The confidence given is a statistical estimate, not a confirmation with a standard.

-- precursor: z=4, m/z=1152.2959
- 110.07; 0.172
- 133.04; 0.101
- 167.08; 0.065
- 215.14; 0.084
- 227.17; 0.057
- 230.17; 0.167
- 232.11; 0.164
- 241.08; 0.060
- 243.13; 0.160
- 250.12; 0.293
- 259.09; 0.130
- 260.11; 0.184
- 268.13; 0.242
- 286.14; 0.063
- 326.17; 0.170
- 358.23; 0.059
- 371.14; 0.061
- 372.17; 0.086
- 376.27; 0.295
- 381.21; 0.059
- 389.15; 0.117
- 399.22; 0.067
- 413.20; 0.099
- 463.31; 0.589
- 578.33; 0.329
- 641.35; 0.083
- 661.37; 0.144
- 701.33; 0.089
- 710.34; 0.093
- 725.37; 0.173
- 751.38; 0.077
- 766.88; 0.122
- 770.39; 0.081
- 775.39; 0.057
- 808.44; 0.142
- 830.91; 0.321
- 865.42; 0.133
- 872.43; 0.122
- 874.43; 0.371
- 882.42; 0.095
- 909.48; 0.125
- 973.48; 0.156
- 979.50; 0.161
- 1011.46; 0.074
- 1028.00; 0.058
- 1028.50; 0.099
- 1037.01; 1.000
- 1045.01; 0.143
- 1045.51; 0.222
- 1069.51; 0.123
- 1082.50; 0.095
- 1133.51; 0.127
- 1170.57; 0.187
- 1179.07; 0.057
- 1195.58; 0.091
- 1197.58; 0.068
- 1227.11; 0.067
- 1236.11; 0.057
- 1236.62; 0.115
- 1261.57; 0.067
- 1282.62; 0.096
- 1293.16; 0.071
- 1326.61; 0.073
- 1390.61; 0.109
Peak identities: y1 +K[TMT6plex] = 376.27, y2 +S = 463.31, y3 +D = 578.33, y4 +M[Oxidation] = 725.37, y5 +F = 872.43, y6 +T = 973.48, y7 +C[Carbamidomethyl] = 1133.51, y8 +Q = 1261.57, y9 +E = 1390.61, b1 +[TMT6plex]-Q = 358.23, b4 +ETY = 751.38, b5 +M = 882.42, b6 +E = 1011.46, b7 +A = 1082.50, b8 +L = 1195.58, b9 +S = 1282.62, b10²⁺ +H = 710.34, b11²⁺ +L = 766.88, b12²⁺ +Q = 830.91, b13²⁺ +S = 874.43, b15²⁺ +PL = 979.50, b16²⁺ +D = 1037.01, y4-CH4SO = 661.37, y5-CH4SO = 808.44, y6-CH4SO = 909.48, y7-CH4SO = 1069.51, y8-CH4SO = 1197.58, y9-CH4SO = 1326.61, b10-H2O²⁺ = 701.33, b13-H2O²⁺ = 865.42, b16-H2O²⁺ = 1028.00, b16-NH3²⁺ = 1028.50, b19-NH3²⁺ = 1179.07, int. TL = 215.14, int. LL = 227.17, int. VC[Carbamidomethyl]-CO = 232.11, int. EE-H2O = 241.08, int. LE = 243.13, int. EE = 259.09, int. VC[Carbamidomethyl] = 260.11, int. PLD = 326.17, int. EVC[Carbamidomethyl]-H2O = 371.14, int. LEE = 372.17, int. EVC[Carbamidomethyl] = 389.15, int. SPLD = 413.20, imm(H) = 110.07, imm(C(cam)) = 133.04, cleaved tag = 230.17
Top hit: [TMT6plex]-QETYMEALSHLQSPLDP[Oxidation]STLLEEVC[Carbamidomethyl]VEQC[Carbamidomethyl]TFM[Oxidation]DSK[TMT6plex]
Confidence in the match: 85%
Other candidates: [TMT6plex]-QETYMEALSHLQSP[Oxidation]LDPSTLLEEVC[Carbamidomethyl]VEQC[Carbamidomethyl]TFM[Oxidation]DSK[TMT6plex] (prob. 10%)
Positional isomers that this scan does not fully resolve.
PTMs: a TMT 6/10/11-plex tag on the N-terminus, oxidation on P17, carbamidomethylation on C25, carbamidomethylation on C29, oxidation on M32 and a TMT 6/10/11-plex tag on K35
Calculated mass: 4605.1677 Da
Precursor error: -2.9 ppm
Neutral mass: 4605.154 Da
Order taken from the database: E2-Y4, P14-L15, P17-V26

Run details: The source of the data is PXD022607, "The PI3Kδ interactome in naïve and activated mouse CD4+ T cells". This one is from Mus musculus. Streptavidin pull-down of p110δ-AviTag or control from lysates; in-gel trypsin digestion; TMT10plex labelling; high-pH reversed-phase fractionation; nLC-MS/MS on Q Exactive Plus with HCD. Sample details: material: CD4+ T cell blasts; extract: streptavidin affinity purification; mixed: p110δ-AviTag vs control pull-down, unstimulated vs TCR-stimulated. enzyme=trypsin. These are HCD spectra acquired on Q Exactive Plus.